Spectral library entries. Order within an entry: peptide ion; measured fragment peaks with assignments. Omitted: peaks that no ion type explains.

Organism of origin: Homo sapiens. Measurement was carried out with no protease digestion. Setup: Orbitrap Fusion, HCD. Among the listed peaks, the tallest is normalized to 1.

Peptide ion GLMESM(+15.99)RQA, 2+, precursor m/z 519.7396
'86.096': 0.71 Imm-L/I
'104.053': 1.00 Imm-M
'143.118': 1.00 a2
'171.113': 0.34 b2
'302.153': 0.16 b3
'374.215': 0.13 y3
'426.172': 0.07 y7-NH3^2
'431.195': 0.12 b4
'434.687': 0.58 y7^2
'457.253': 0.07 y4-CH4SO
'475.216': 0.26 b8^2
'510.734': 0.22 prec-H2O^2
'511.228': 0.21 prec-NH3^2
'544.284': 0.45 y5-CH4SO
'608.282': 0.75 y5
'673.327': 0.54 y6-CH4SO
'719.317': 0.07 y6-H2O
'720.299': 0.09 y6-NH3
'737.325': 0.88 y6
'804.367': 0.47 y7-CH4SO
'821.362': 0.08 b7
'868.365': 0.56 y7
Certainty: 99%

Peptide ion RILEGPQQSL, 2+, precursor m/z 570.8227
'84.045': 0.22 Imm-E-H2O
'86.097': 1.00 Imm-L/I
'101.072': 0.18 Imm-Q
'112.088': 0.05 Imm-R-NH3
'132.103': 0.26 y1
'155.083': 0.05 int GP
'199.183': 0.35 int IL-CO
'201.126': 0.06 y2-H2O
'219.136': 0.44 y2
'226.121': 0.16 int PQ
'227.178': 0.13 int IL
'242.200': 0.06 a2
'270.196': 0.11 b2
'283.143': 0.07 int GPQ
'329.186': 0.14 y3-H2O
'347.197': 0.13 y3
'355.286': 0.10 a3
'383.281': 0.34 b3
'397.735': 0.11 b7^2
'461.764': 0.30 b8^2
'484.330': 0.14 a4
'495.299': 0.05 b4-NH3
'496.275': 0.12 b9-H2O^2
'505.281': 0.56 b9^2
'512.325': 0.71 b4
'551.337': 0.13 b5-H2O
'561.824': 0.32 prec-H2O^2
'629.333': 0.18 y6
'666.402': 0.10 b6
'758.377': 0.13 y7
'766.465': 0.34 a7
'794.461': 0.83 b7
'894.526': 0.18 a8
'922.521': 0.64 b8
'991.545': 0.05 b9-H2O
'1009.555': 0.09 b9
Certainty: 99%

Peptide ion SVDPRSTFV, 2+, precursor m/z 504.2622
'118.086': 0.14 y1
'120.081': 0.18 Imm-F
'159.113': 0.91 a2
'187.108': 0.37 b2
'254.162': 0.05 int PR
'265.155': 0.04 y2
'302.135': 0.11 b3
'411.212': 0.03 y7^2
'436.717': 0.03 b8-H2O^2
'442.242': 0.05 int PRST
'445.721': 0.04 b8^2
'495.257': 0.02 prec-H2O^2
'589.311': 0.08 int PRSTF
'592.311': 0.02 y5-NH3
'609.337': 0.02 y5
'688.378': 0.02 y6-H2O
'689.364': 0.02 y6-NH3
'706.389': 1.00 y6
'725.360': 0.02 b7-H2O
'743.370': 0.07 b7
'821.416': 0.50 y7
'862.441': 0.02 a8
'890.437': 0.14 b8
Certainty: 99%

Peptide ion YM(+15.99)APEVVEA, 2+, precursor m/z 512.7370
'84.044': 0.31 Imm-E-H2O
'90.055': 0.21 y1
'102.055': 0.47 Imm-E
'136.076': 0.18 Imm-Y
'201.087': 1.00 y2-H2O
'219.098': 0.27 y2
'311.107': 0.17 b2
'382.143': 0.17 b3
'608.239': 0.15 b5
'643.310': 0.12 b6-CH4SO
'679.311': 0.12 a6
'707.306': 0.78 b6
'806.374': 0.89 b7
Certainty: 99%

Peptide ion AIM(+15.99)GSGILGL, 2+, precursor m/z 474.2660
'86.096': 1.00 Imm-L/I
'132.102': 0.50 y1
'157.134': 0.10 a2
'171.113': 0.14 y2-H2O
'185.129': 0.07 b2
'189.124': 0.83 y2
'205.065': 0.09 int M(+15.99)G
'261.127': 0.02 int IM(+15.99)
'274.086': 0.02 int M(+15.99)GS-H2O
'284.198': 0.02 y3-H2O
'292.097': 0.03 int M(+15.99)GS
'302.208': 0.20 y3
'332.165': 0.08 b3
'349.118': 0.03 int M(+15.99)GSG
'389.186': 0.02 b4
'465.261': 0.03 prec-H2O^2
'469.241': 0.07 b6-CH4SO
'472.314': 0.02 y5
'476.218': 0.04 b5
'505.245': 0.03 a6
'515.230': 0.06 b6-H2O
'533.240': 0.13 b6
'582.325': 0.08 b7-CH4SO
'616.368': 0.02 y7
'618.329': 0.10 a7
'628.314': 0.11 b7-H2O
'646.324': 0.33 b7
'695.409': 0.04 b8-CH4SO
'731.413': 0.04 a8
'741.397': 0.08 b8-H2O
'759.408': 0.34 b8
'798.419': 0.04 b9-H2O
'816.430': 0.19 b9
Certainty: 99%